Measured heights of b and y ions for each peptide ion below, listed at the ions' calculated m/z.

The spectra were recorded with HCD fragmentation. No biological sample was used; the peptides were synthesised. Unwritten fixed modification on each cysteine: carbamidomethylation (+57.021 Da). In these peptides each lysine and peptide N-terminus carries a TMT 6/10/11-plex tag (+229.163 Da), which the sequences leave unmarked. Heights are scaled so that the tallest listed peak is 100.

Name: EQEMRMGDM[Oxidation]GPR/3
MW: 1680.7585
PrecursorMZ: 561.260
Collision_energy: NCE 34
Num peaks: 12
175.119 7 y1
329.193 4 y3
359.213 4 b1
452.231 7 b5^2
476.229 25 y4
487.271 7 b2
533.733 46 y9^2
603.776 100 b8^2
616.314 39 b3
648.277 4 y6
705.804 7 b10^2
779.317 4 y7

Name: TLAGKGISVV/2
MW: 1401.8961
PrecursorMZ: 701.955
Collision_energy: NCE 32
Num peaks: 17
217.155 2 y2
331.218 31 b1
444.302 24 b2
465.313 20 b5^2
493.824 17 b6^2
515.339 20 b3
550.366 74 b7^2
572.361 5 b4
593.882 100 b8^2
643.416 100 b9^2
831.550 3 y6
888.572 13 y7
929.618 1 b5
959.609 12 y8
986.640 1 b6
1072.693 11 y9
1099.724 1 b7

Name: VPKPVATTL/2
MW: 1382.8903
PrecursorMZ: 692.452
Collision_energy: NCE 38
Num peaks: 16
233.150 7 y2
329.239 100 b1
334.197 1 y3
426.291 1 b2
440.805 2 b4^2
490.339 40 b5^2
525.857 42 b6^2
528.337 3 y8^2
576.381 36 b7^2
601.356 15 y6
626.905 19 b8^2
783.549 5 b3
958.613 4 y7
979.670 3 b5
1050.708 3 b6
1055.666 64 y8

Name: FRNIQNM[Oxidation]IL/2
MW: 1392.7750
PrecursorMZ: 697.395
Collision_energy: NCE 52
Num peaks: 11
132.102 13 y1
245.186 5 y2
377.239 62 b1
380.737 23 b4^2
444.766 100 b5^2
501.788 46 b6^2
533.340 28 b2
647.383 33 b3
760.467 28 b4
888.525 26 b5
1002.568 28 b6

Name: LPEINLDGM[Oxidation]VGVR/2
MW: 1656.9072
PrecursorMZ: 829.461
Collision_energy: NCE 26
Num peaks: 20
175.119 7 y1
331.209 2 y3
343.254 100 b1
430.277 2 y4
440.307 1 b2
569.350 8 b3
634.334 30 y6
658.337 12 y12^2
682.434 4 b4
749.361 2 y7
796.477 4 b5
862.445 2 y8
909.561 2 b6
976.488 4 y9
1024.588 29 b7
1089.572 5 y10
1228.645 2 b9
1315.667 50 y12
1327.713 1 b10
1483.803 2 b12

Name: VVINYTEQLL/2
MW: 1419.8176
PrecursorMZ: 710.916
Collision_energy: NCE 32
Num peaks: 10
132.102 7 y1
245.186 20 y2
329.239 10 b1
428.307 26 b2
541.391 37 b3
655.434 100 b4
818.497 94 b5
919.545 72 b6
1048.588 79 b7
1176.646 65 b8

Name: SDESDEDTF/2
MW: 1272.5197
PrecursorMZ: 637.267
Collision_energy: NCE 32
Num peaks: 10
166.086 41 y1
267.134 27 y2
317.202 6 b1
432.229 19 b2
561.272 28 b3
648.304 28 b4
763.331 82 b5
892.373 46 b6
1007.400 100 b7
1108.448 11 b8

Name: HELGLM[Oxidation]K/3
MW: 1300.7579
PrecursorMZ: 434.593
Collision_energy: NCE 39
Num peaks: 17
184.118 9 b1^2
248.639 26 b2^2
262.159 7 y2^2
305.182 14 b3^2
318.701 3 y3^2
333.692 38 b4^2
367.229 95 b1
376.276 71 y1
390.234 1 b5^2
468.275 16 y6^2
496.272 100 b2
523.311 38 y2
609.356 21 b3
636.395 3 y3
666.377 58 b4
693.417 5 y4
779.461 4 b5

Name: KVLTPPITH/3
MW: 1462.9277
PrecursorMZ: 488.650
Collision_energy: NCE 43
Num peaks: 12
156.077 93 y1
257.124 15 y2
294.218 10 b1^2
343.752 27 b2^2
400.294 49 b3^2
450.818 100 b4^2
499.344 6 b5^2
564.314 3 y5
587.428 13 b1
686.497 10 b2
799.581 12 b3
900.628 10 b4

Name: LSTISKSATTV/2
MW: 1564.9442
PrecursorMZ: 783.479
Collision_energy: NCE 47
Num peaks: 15
118.086 1 y1
219.134 9 y2
343.254 100 b1
430.286 76 b2
531.334 79 b3
544.858 10 b6^2
588.374 12 b7^2
623.892 5 b8^2
644.418 28 b4
674.416 3 b9^2
731.450 19 b5
835.509 5 y6
922.541 7 y7
1035.625 3 y8
1223.704 3 y10

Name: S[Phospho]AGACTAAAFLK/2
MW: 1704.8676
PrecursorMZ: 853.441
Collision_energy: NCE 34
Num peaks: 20
376.276 100 y1
397.169 27 b1
468.206 4 b2
489.360 48 y2
525.227 9 b3
596.264 12 b4
636.428 49 y3
707.465 42 y4
756.295 4 b5
778.502 32 y5
849.540 20 y6
928.380 2 b7
950.587 14 y7
999.417 5 b8
1070.454 5 b9
1110.618 13 y8
1181.655 4 y9
1217.522 2 b10
1238.677 9 y10
1309.714 9 y11

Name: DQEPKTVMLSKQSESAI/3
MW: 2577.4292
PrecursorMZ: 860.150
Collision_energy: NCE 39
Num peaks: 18
132.102 8 y1
345.197 100 b1
473.256 39 b2
528.808 20 b5^2
579.332 36 b6^2
602.298 86 b3
628.866 35 b7^2
694.386 37 b8^2
750.928 18 b9^2
794.444 14 b10^2
989.076 21 y14^2
1053.598 6 y15^2
1056.609 6 b5
1078.594 20 y8
1117.627 5 y16^2
1157.657 7 b6
1191.678 12 y9
1322.719 8 y10

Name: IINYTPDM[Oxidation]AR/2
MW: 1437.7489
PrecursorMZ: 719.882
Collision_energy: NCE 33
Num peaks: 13
175.119 35 y1
246.156 12 y2
343.254 100 b1
393.191 41 y3
456.338 41 b2
570.381 35 b3
605.271 6 y5
733.445 35 b4
834.492 59 b5
869.382 6 y7
983.425 12 y8
1046.572 53 b7
1096.509 18 y9

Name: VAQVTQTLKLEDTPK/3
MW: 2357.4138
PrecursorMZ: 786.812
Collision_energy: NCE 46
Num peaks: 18
329.239 100 b1
376.276 62 y1
400.276 84 b2
473.328 90 y2
528.334 93 b3
574.376 31 y3
627.403 26 b4
689.403 7 y4
701.440 3 y8^2
714.453 6 b9^2
728.450 15 b5
770.995 1 b10^2
818.446 6 y5
856.509 11 b6
893.030 3 b12^2
931.530 6 y6
957.557 8 b7
1070.641 5 b8